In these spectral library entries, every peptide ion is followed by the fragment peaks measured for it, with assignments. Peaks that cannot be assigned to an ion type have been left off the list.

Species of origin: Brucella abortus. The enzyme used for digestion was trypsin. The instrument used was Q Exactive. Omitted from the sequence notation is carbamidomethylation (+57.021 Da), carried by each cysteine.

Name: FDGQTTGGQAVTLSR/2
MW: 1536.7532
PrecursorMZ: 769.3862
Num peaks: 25
120.081 24 immonium F
175.119 11 y1
186.087 13 internal GQ
235.107 12 a2
262.152 13 y2
263.103 30 b2
269.125 2 internal GQT-18
287.135 3 internal GQT
301.115 9 internal DGQ
320.126 10 b3
375.235 9 y3
420.186 2 a4
448.183 7 b4
476.283 44 y4
531.219 3 b5-18
575.353 13 y5
646.387 25 y6
774.452 10 y7
831.472 30 y8
888.492 100 y9
971.527 3 y10-18
989.540 88 y10
1090.588 92 y11
1258.623 2 b13-18
1275.657 9 y13
Reliability: confident, 99%

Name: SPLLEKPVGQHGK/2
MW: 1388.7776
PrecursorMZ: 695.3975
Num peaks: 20
129.103 12 y1-18
157.098 10 a2
185.093 21 b2
204.135 10 y2
280.168 8 b3-18
298.177 54 b3
341.194 26 y3
411.262 20 b4
526.273 7 y5
540.301 11 b5
651.878 8 y12^2
668.402 8 b6
686.389 23 p-18^2
722.396 100 y7
850.491 35 y8
961.528 8 y9-18
979.534 38 y9
1092.620 34 y10
1186.655 6 b11
1205.699 18 y11
Reliability: confident, 99%

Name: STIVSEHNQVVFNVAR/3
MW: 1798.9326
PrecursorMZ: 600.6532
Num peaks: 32
120.082 11 immonium F
161.093 31 a2
171.077 13 b2-18
175.120 24 y1
185.165 14 internal IV-28
189.088 32 b2
213.161 8 internal IV
246.157 9 y2
252.110 10 internal HN
262.119 9 internal FN
284.161 44 b3-18
302.172 10 b3
345.226 9 y3
354.142 12 internal SEH
361.188 8 internal VFN
459.269 28 y4
468.186 9 internal SEHN
592.323 39 y10^2
606.334 100 y5
691.849 9 y12-17^2
700.359 20 y12^2
705.406 85 y6
741.382 13 y13-17^2
749.900 32 y13^2
804.479 41 y7
806.444 11 y14^2
932.539 34 y8
996.472 14 b9
1029.547 10 y9-17
1046.576 59 y9
1183.631 8 y10
1399.697 8 y12
Reliability: confident, 99%